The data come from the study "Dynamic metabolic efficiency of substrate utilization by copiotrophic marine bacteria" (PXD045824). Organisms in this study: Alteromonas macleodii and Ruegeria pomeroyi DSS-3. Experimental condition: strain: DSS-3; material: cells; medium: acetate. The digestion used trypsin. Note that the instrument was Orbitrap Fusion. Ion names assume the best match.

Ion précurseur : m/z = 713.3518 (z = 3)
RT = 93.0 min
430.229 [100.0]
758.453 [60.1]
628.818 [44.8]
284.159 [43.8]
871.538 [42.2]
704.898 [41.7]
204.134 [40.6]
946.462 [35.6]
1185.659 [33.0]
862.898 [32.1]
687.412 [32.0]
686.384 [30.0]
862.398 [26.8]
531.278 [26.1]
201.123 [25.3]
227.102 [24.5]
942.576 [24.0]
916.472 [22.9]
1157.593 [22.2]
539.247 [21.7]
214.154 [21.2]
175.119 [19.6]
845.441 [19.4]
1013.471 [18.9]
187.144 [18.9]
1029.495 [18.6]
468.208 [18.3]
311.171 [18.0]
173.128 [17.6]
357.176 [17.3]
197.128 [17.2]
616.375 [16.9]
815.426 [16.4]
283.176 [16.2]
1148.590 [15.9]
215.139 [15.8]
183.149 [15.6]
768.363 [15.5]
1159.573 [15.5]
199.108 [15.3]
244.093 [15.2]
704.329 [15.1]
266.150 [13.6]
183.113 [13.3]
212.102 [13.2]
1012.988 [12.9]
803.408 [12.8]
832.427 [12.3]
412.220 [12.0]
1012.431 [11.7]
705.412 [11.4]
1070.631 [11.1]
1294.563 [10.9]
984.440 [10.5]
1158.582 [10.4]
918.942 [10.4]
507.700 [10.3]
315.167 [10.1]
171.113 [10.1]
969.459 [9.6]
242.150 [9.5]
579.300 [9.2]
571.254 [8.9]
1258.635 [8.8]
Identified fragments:
y8+: 832.427
y11+ +PEV: 1157.593
y11++: 579.300
y12+ +T: 1258.635
y20++: 1012.988
b2+ +IG: 171.113
First choice: IGGDGFSFVTPEVSGAENARK (very likely)
Modifications: none; Theoretical neutral mass: 2137.0440 Da; Mass error: -4.9 ppm; Explained intensity: 6%; Backbone bonds with an ion: 5 of 20; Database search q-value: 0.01; Taxon: Ruegeria pomeroyi; Precursor neutral mass: 2137.034 Da; Order taken from the database: G3-V9, P11-V13, S14-K21